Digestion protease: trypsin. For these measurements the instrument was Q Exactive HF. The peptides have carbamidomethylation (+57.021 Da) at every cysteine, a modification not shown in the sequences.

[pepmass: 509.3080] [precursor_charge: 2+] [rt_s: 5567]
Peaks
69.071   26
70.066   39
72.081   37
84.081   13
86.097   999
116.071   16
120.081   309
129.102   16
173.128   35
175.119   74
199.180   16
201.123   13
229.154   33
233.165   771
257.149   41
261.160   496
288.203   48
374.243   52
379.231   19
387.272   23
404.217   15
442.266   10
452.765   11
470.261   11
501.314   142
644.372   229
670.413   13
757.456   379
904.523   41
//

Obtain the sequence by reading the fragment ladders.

The precursor is at m/z 509.3080, its charge is 2+, and its neutral mass is 1016.601 Da.

The y series goes from the C-terminus, and its starting value is water plus a proton (19.018):
y1 175.119: +156.101 = R
y2 288.203: +113.084 = L/I
y3 387.272: +99.069 = V
y4 501.314: +114.042 = N
y5 644.372: +143.058 = E(+14.02)
y6 757.456: +113.084 = L/I
y7 904.523: +147.067 = F
Interval from the last y ion to the full peptide (MH+): 113.09 = L/I

Take a proton (1.007) as the start and read the b series from the N-terminus:
b2 261.160: +260.153 = a gap, perhaps F + L/I
b3 374.243: +113.083 = L/I

This spectrum was matched to IFLE(+14.02)NVIR, which has a computed mass of 1016.602 Da. These steps cannot tell L from I.

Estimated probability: 0.90
Fragment ions: 86.097 is L/I immonium; 233.165 is a2+; 261.160 is b2+; 757.456 is y6+; 120.081 is F immonium; 644.372 is y5+; 501.314 is y4+; 175.119 is y1+; 374.243 is b3+; 288.203 is y2+; 257.149 is internal LE(+14.02); 904.523 is y7+; 72.081 is V immonium; 229.154 is internal LE(+14.02)-CO; 387.272 is y3+; 379.231 is y6++; 404.217 is internal FLE(+14.02); 452.765 is y7++; 470.261 is internal LE(+14.02)NV